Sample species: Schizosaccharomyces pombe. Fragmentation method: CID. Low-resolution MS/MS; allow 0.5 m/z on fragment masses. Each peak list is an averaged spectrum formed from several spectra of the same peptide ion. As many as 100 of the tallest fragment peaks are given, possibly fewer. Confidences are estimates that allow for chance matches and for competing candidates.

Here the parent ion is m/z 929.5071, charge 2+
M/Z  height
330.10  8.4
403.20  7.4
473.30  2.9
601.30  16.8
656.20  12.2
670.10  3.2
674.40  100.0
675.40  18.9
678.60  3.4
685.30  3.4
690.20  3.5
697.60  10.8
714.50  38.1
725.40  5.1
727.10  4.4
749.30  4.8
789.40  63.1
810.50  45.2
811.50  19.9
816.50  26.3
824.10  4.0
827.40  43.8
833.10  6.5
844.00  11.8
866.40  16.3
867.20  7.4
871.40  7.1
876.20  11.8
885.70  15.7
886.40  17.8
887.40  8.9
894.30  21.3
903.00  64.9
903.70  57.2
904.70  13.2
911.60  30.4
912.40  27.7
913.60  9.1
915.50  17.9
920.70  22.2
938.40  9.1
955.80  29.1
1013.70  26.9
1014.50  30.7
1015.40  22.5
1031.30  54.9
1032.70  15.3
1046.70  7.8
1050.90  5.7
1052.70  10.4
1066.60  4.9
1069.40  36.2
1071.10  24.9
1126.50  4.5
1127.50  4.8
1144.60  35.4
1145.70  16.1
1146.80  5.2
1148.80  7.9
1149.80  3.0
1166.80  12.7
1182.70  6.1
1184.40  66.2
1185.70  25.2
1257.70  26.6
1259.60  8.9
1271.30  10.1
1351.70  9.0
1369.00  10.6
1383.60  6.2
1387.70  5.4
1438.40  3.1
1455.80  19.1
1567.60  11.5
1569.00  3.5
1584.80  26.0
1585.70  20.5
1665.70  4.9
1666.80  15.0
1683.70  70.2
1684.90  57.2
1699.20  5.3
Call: NILLFLLQNDPSSEVR (high)
PTMs: none
Elemental formula: C83H136N22O26
Theoretical neutral mass: 1856.9996 Da
Matched intensity: 57%
Bonds covered: 10 of 15
Source protein: Condensin complex subunit 3 (cnd3, Q10429)
Organism: Schizosaccharomyces pombe
Residues whose order the peaks leave open: N1-F5, P11-S12
Assigned peaks: 403.20 = y3; 473.30 = y4-NH3; 601.30 = b5; 656.20 = y6-H2O; 674.40 = y6; 675.40 = y6+i; 697.60 = b6-NH3; 714.50 = b6; 789.40 = y7; 810.50 = b7-NH3; 811.50 = b7-NH3+i; 827.40 = b7; 886.40 = y8-NH3; 887.40 = y8-NH3+i; 903.70 = y8; 904.70 = y8+i; 920.70 = prec-H2O²⁺; 955.80 = b8; 1031.30 = y9; 1052.70 = b9-NH3; 1069.40 = b9; 1126.50 = y10-H2O; 1127.50 = y10-NH3; 1144.60 = y10; 1145.70 = y10+i; 1166.80 = b10-H2O; 1257.70 = y11; 1351.70 = b12-NH3; 1369.00 = b12; 1387.70 = y12-NH3; 1455.80 = b13; 1584.80 = b14; 1585.70 = b14+i; 1665.70 = b15-H2O; 1666.80 = b15-NH3; 1683.70 = b15